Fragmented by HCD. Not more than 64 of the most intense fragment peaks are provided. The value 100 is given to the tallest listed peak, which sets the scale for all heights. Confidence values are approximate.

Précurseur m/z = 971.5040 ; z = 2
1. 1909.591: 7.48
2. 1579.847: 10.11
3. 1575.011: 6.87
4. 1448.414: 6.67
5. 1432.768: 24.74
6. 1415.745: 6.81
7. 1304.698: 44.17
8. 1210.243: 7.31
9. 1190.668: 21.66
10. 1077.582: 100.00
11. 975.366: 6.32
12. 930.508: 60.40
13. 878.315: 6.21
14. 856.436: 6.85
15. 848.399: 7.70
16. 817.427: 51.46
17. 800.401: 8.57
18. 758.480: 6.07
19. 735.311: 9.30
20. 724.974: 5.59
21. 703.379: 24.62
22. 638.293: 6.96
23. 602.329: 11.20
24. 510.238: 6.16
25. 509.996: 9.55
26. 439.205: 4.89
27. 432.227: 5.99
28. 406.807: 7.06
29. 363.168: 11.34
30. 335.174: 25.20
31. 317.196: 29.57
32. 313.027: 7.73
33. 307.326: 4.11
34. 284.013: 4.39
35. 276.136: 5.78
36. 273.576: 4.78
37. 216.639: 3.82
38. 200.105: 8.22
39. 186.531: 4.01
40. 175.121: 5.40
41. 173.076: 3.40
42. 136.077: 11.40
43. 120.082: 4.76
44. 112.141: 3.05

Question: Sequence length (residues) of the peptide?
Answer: 18 residues in total.

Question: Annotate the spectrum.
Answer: 120.082 is imm(F); 136.077 is imm(Y); 175.121 is y1; 200.105 is b3; 276.136 is internal-FQ; 317.196 is y3; 335.174 is a4; 363.168 is b4; 432.227 is y4; 510.238 is b5; 602.329 is y6; 638.293 is b6; 703.379 is y7; 735.311 is b7-NH3; 800.401 is y8-NH3; 817.427 is y8; 848.399 is b8-NH3; 930.508 is y9; 1077.582 is y10; 1190.668 is y11; 1304.698 is y12; 1415.745 is y13-NH3; 1432.768 is y13; 1579.847 is y14

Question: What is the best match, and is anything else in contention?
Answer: AAGYFQNLFLNTGLDAAR
Reliability: 0.99
Other possibilities: none in contention

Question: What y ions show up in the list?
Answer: y1, y3, y4, y6, y7, y8, y9, y10, y11, y12, y13 and y14.

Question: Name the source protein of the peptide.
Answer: Zinc finger and BTB domain-containing protein 39 (ZBTB39, O15060), residues 51 to 68.

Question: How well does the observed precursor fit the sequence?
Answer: The calculated m/z comes out at 971.4945, for an error of +9.8 ppm.

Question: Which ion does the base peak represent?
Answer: Identity of m/z 1077.582: y10 - the last 10 residues (FLNTGLDAAR), charge 1+.